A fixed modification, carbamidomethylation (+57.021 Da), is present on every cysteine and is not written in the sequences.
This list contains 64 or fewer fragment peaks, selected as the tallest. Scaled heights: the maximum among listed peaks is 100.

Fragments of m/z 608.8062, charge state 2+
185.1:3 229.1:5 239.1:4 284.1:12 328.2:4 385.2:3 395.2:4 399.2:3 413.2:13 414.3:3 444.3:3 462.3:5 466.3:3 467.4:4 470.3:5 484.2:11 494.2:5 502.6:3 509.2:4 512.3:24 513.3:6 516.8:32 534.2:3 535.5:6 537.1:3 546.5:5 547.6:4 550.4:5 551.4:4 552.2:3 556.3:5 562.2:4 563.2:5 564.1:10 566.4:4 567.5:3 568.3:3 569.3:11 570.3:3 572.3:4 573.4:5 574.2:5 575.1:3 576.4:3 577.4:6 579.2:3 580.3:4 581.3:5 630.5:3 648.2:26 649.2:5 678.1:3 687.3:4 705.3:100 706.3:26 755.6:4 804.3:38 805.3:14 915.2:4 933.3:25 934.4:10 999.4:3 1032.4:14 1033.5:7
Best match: ALVEVGGEEDAK (0.99)
Modifications: none
Elemental formula: C51H85N13O21
Calculated monoisotopic mass: 1215.5983 Da
Error: -0.4 ppm
Backbone bonds with an ion: 7 of 11
Organism: Trypanosoma cruzi
Neutral mass: 1215.598 Da
Fragment matches:
* 185.1 = b2
* 284.1 = b3
* 385.2 = a4
* 395.2 = b4-H2O
* 413.2 = b4
* 414.3 = b4+i
* 462.3 = y4
* 484.2 = a5
* 494.2 = b5-H2O
* 512.3 = b5
* 513.3 = b5+i
* 516.8 = y10²⁺
* 569.3 = b6
* 570.3 = b6+i
* 648.2 = y6
* 649.2 = y6+i
* 705.3 = y7
* 706.3 = y7+i
* 804.3 = y8
* 805.3 = y8+i
* 933.3 = y9
* 934.4 = y9+i
* 999.4 = b10
* 1032.4 = y10
* 1033.5 = y10+i

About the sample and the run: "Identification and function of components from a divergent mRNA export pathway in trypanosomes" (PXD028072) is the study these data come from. Sample origin: Trypanosoma cruzi Dm28c. Recorded for this sample: strain: Dm28c; treatment: pull-down bait TcSub2. Protease for the digest: trypsin. Measured on LTQ Orbitrap XL ETD. Fragments were measured at unit resolution, so match them within 0.5 m/z.